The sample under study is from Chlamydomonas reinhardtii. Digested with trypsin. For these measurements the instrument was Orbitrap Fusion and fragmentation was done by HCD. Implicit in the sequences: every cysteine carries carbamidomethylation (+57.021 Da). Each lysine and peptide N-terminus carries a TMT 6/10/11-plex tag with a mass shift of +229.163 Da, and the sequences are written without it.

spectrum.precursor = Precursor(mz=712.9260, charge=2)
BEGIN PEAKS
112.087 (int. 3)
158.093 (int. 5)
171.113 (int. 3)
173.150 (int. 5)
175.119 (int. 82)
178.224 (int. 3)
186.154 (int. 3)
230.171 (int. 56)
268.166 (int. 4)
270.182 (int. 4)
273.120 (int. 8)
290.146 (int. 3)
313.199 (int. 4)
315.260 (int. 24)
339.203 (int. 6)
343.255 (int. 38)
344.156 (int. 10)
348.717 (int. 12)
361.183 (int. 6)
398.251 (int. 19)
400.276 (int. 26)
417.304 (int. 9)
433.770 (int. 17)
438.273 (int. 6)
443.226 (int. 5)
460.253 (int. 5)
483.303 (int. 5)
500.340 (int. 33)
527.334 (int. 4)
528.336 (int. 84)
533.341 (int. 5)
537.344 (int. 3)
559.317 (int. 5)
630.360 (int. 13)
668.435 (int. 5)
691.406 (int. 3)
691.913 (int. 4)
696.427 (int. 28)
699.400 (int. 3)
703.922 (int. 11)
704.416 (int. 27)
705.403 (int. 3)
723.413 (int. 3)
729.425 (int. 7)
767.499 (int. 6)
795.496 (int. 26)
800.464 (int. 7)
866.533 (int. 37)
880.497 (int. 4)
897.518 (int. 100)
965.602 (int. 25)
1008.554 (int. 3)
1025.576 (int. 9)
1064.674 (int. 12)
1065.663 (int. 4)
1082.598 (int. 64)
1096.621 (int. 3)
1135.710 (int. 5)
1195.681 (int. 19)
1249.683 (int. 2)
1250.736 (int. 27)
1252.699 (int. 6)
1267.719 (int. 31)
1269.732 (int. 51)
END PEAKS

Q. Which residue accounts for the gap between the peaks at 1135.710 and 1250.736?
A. A residue mass of 115.027, that of aspartate (D), matches the observed gap of 115.026.

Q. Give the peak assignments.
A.
- y(9), 897.518
- b(3), 528.336
- y(1), 175.119
- y(11), 1082.598
- cleaved tag, 230.171
- b(1), 343.255
- b(7), 866.533
- a(3), 500.340
- b(5), 696.427
- parent-NH3++, 704.416
- b(11), 1250.736
- b(6), 795.496
- b(2), 400.276
- b(8), 965.602
- a(1), 315.260
- y(6), 630.360
- b(9), 1064.674
- parent-H2O++, 703.922
- y(3)-NH3, 344.156
- y(10), 1025.576
- y(2)-NH3, 273.120
- y(8), 800.464
- y(7), 729.425
- internal PAVA, 339.203
- internal PAVAV, 438.273
- a(6), 767.499
- y(3), 361.183
- y(4), 460.253
- y(1)-NH3, 158.093
- y(4)-NH3, 443.226
- b(10), 1135.710
- a(5), 668.435
- y(5), 559.317
- internal PAV, 268.166
- y(9)-NH3, 880.497
- internal VAV, 270.182
- internal PAVAVV, 537.344
- y(2), 290.146
- Imm-R-NH3, 112.087
- y(10)-NH3, 1008.554
- internal AV, 171.113

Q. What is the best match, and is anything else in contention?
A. LGQPAVAVVADR
Certainty: 99%
Other contenders: none in contention

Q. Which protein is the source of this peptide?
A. Fungal lipase-type domain-containing protein (CHLRE_09g390615v5, A0A2K3DE56), residues 178 to 189.

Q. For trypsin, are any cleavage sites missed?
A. The peptide contains none.